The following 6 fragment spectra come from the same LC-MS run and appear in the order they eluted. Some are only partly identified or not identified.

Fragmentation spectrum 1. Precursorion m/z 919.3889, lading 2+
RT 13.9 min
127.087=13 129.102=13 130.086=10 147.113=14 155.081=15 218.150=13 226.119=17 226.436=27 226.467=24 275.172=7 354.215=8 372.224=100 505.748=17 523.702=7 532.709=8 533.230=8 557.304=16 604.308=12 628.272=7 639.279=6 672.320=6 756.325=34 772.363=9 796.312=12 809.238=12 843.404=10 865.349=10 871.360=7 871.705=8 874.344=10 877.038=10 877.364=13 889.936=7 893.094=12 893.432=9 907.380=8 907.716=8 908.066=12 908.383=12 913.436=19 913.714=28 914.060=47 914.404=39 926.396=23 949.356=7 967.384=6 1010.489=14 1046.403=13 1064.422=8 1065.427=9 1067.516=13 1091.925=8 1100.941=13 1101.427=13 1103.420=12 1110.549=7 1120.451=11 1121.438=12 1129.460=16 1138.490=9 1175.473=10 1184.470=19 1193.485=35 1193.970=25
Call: none found

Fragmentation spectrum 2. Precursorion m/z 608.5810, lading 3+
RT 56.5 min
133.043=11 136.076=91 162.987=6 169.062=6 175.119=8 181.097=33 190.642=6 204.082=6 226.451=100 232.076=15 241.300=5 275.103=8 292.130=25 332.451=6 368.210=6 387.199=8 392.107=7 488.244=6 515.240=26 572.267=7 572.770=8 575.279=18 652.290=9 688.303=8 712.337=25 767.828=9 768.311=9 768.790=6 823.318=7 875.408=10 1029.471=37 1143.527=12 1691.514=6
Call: unassigned
A peptide near this m/z would explain some peaks: YQC(cam)AC(cam)NPGYHSTPDR/3 at m/z 609.25, with y1 175.12, b2 292.13, y3 387.20, y4 488.24, y5 575.28, y6 712.34, y9 1029.47

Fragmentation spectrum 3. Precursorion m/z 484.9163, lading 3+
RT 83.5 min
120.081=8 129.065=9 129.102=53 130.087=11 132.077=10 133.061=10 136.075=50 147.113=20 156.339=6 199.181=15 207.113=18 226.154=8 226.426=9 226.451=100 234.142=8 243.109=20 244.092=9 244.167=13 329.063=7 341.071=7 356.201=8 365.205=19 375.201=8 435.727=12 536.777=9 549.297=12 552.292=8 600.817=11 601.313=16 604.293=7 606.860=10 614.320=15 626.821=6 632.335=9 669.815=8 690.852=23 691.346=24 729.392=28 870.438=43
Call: unassigned

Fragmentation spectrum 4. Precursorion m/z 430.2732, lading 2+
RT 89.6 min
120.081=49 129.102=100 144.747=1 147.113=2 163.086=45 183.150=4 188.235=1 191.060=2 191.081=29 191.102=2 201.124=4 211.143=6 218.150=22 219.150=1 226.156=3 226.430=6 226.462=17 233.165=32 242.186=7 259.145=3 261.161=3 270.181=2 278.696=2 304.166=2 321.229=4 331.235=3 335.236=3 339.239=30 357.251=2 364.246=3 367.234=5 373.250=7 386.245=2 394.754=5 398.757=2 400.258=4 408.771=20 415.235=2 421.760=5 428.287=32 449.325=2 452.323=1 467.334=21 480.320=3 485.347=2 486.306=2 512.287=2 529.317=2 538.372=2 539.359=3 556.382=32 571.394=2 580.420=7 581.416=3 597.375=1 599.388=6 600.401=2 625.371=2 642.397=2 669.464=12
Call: no reliable match

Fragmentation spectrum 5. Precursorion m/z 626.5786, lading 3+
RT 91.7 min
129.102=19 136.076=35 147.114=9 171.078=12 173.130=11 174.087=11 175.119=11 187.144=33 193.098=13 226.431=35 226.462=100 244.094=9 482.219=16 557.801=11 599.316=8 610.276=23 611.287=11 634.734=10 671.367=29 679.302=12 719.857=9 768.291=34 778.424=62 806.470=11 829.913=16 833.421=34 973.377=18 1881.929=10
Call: none found

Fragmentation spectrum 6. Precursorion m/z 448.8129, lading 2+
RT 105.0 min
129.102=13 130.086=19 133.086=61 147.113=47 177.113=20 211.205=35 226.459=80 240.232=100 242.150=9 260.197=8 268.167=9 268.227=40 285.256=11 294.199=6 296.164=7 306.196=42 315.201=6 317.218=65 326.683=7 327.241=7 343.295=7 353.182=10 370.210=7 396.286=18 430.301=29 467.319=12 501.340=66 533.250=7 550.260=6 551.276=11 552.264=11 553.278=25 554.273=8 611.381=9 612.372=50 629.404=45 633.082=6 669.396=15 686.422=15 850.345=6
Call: no confident match

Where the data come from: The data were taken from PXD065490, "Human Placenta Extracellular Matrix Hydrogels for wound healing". The sample was obtained from Homo sapiens. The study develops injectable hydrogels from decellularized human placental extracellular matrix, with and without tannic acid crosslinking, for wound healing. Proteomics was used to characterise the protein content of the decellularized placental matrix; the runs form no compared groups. Placental ECM proteins extracted, trypsin digested, C18 desalted; label-free reverse-phase nanoLC (Vanquish Neo) on Orbitrap Exploris 480 with FAIMS Pro. The enzyme used for digestion was trypsin. Instrument = Orbitrap Exploris 480.